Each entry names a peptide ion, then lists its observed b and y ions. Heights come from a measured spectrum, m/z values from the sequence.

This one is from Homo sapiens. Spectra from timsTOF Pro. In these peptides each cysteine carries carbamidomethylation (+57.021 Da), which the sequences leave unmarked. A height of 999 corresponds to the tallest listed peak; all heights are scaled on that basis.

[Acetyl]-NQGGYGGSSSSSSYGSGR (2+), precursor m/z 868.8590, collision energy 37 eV
285.12	245	b2
319.17	696	y3
342.14	588	b3
376.19	441	y4
399.16	450	b4
539.26	911	y5
562.23	509	b5
619.25	715	b6
626.29	431	y6
676.27	431	b7
713.32	460	y7
763.30	960	b8
800.35	490	y8
850.33	206	b9
887.39	382	y9
974.42	470	y10
1061.45	382	y11
1118.47	999	y12
1175.49	548	y13
1198.46	401	b13
1338.56	98	y14
1395.58	118	y15
1452.60	323	y16

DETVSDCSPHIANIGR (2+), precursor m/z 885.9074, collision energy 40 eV
245.08	575	b2
346.12	999	b3
445.19	594	b4
459.27	207	y4
530.30	302	y5
532.22	217	b5
643.39	358	y6
647.25	443	b6
780.45	490	y7
877.50	189	y8
964.53	377	y9
1239.59	207	y11
1312.55	94	b12
1326.62	424	y12

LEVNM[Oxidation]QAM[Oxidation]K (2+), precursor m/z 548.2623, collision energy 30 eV
243.13	507	b2
294.15	176	y2
365.19	419	y3
456.25	360	b4
493.24	448	y4
640.28	448	y5
754.32	543	y6
802.38	301	b7
853.39	999	y7
982.43	73	y8

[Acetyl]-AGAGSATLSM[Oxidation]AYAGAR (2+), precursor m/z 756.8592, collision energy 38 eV
242.11	412	b3
246.16	641	y2
299.14	504	b4
303.18	385	y3
374.21	770	y4
386.17	724	b5
457.20	238	b6
537.28	972	y5
558.25	422	b7
608.32	412	y6
755.35	202	y7
842.38	999	y8
955.47	586	y9
1056.51	568	y10
1127.55	183	y11
1214.58	284	y12
1342.64	412	y14

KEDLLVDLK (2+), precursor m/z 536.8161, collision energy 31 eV
260.20	633	y2
373.17	465	b3
375.22	259	y3
474.29	892	y4
486.26	831	b4
587.38	511	y5
599.34	473	b5
698.41	480	b6
700.46	351	y6
813.44	915	b7
815.49	900	y7
926.52	76	b8
944.53	999	y8

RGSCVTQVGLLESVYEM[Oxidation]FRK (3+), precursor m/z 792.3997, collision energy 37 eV
331.16	737	b6++
395.19	95	b7++
444.72	707	b8++
445.22	598	y6++
450.28	357	y3
461.19	365	b4
473.23	685	b9++
529.77	715	b10++
538.27	591	y8++
560.26	153	b5
586.32	182	b11++
597.32	627	y4
602.79	401	y9++
650.84	460	b12++
659.33	372	y10++
661.31	729	b6
694.35	445	b13++
715.87	678	y11++
726.36	248	y5
789.37	489	b7
793.92	656	y13++
825.42	343	b15++
888.44	365	b8
889.42	576	y6
908.47	284	y15++
945.46	999	b9
958.00	460	y16++
988.49	197	y7
1058.54	824	b10
1075.52	707	y8
1081.53	328	y18++
1171.63	284	b11
1204.57	248	y9
1300.67	365	b12
1317.65	248	y10
1387.70	80	b13
1487.76	394	y12

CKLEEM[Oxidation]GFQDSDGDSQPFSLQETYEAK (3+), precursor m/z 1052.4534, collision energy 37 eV
347.19	460	y3
402.22	409	b3
510.26	182	y4
531.26	188	b4
534.76	422	y9++
608.30	285	y10++
611.30	298	y5
627.76	558	b10++
656.82	999	y11++
660.30	513	b5
671.28	629	b11++
720.85	383	y12++
728.79	383	b12++
740.35	65	y6
757.30	441	b13++
764.37	564	y13++
807.34	130	b6
814.81	344	b14++
821.88	350	y14++
850.39	266	y15++
858.33	772	b15++
868.40	454	y7
922.36	623	b16++
970.89	707	b17++
981.49	603	y8
1008.94	519	y18++
1011.43	65	b8
1044.42	487	b18++
1068.52	337	y9
1072.97	279	y19++
1087.94	318	b19++
1139.49	344	b9
1144.48	558	b20++
1146.50	195	y20++
1208.51	221	b21++
1215.59	311	y10
1248.53	500	y22++
1273.03	551	b22++
1312.64	759	y11
1505.12	324	b26++
1527.73	331	y13
1628.62	136	b14
1699.78	143	y15

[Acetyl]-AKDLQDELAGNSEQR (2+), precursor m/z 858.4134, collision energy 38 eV
242.15	352	b2
357.18	886	b3
470.26	310	b4
519.25	844	y4
598.32	450	b5
633.30	816	y5
690.32	718	y6
713.35	506	b6
761.35	732	y7
842.39	943	b7
874.44	999	y8
955.47	450	b8
1003.48	352	y9
1026.51	619	b9
1118.51	478	y10
1246.57	943	y11

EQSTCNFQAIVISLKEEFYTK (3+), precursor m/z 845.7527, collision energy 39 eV
248.16	296	y2
258.11	471	b2
345.14	895	b3
411.22	671	y3
446.19	176	b4
472.74	464	y7++
529.28	368	y8++
558.29	448	y4
572.80	687	y9++
606.22	408	b5
629.34	599	y10++
678.87	711	y11++
687.33	456	y5
720.26	168	b6
735.42	344	y12++
770.93	368	y13++
816.38	464	y6
834.96	999	y14++
867.33	775	b7
908.50	647	y15++
944.47	503	y7
965.52	456	y16++
995.39	456	b8
1045.54	655	y17++
1057.56	471	y8
1096.06	743	y18++
1139.57	440	y19++
1144.59	551	y9
1179.51	80	b10
1257.67	543	y10
1356.74	320	y11
1540.86	80	y13

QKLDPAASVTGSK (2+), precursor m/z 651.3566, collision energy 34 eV
291.17	500	y3
370.24	596	b3
392.21	509	y4
485.27	701	b4
491.28	528	y5
578.31	836	y6
649.35	451	y7
720.39	279	y8
724.40	672	b7
817.44	999	y9
910.50	279	b9
932.47	375	y10
1045.55	547	y11
1173.65	221	y12

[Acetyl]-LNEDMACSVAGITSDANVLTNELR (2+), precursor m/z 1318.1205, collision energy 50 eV
288.20	580	y2
399.19	438	b3
417.25	380	y3
514.21	818	b4
531.29	999	y4
632.34	638	y5
645.25	657	b5
716.29	400	b6
745.42	504	y6
844.49	447	y7
876.32	390	b7
958.53	552	y8
963.35	561	b8
1029.57	114	y9
1062.42	333	b9
1133.46	95	b10
1144.60	238	y10
1190.48	342	b11
1231.63	361	y11
1303.57	333	b12
1332.68	390	y12
1502.78	95	y14
1573.82	533	y15